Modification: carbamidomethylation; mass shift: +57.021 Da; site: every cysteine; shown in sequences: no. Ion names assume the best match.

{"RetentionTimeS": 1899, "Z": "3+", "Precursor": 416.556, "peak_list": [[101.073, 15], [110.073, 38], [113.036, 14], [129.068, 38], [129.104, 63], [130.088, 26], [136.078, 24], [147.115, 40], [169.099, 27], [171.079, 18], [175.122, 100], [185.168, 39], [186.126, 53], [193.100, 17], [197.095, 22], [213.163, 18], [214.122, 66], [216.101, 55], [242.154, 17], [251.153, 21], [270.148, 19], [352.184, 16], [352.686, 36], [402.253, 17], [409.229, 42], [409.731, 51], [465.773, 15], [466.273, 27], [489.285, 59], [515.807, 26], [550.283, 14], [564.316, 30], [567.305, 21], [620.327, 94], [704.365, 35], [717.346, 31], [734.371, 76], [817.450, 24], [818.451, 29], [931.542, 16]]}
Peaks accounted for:
175.122 → y1 +R
704.365 → y6
352.686 → y6++
817.450 → y7 +L
409.229 → y7++
216.101 → b3++ +(ac)-MKE
Sequence: (ac)-MKELNSSQIR (tentative, 55%)
Observed mass: 1246.646 Da

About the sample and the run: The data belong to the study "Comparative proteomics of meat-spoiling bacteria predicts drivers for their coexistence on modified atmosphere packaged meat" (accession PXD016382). Sample conditions: material: bacterial cells; medium: meat simulation medium; time: exponential growth phase. Proteolysis was carried out with trypsin. The instrument in this experiment was Q Exactive HF-X; ions were fragmented by HCD.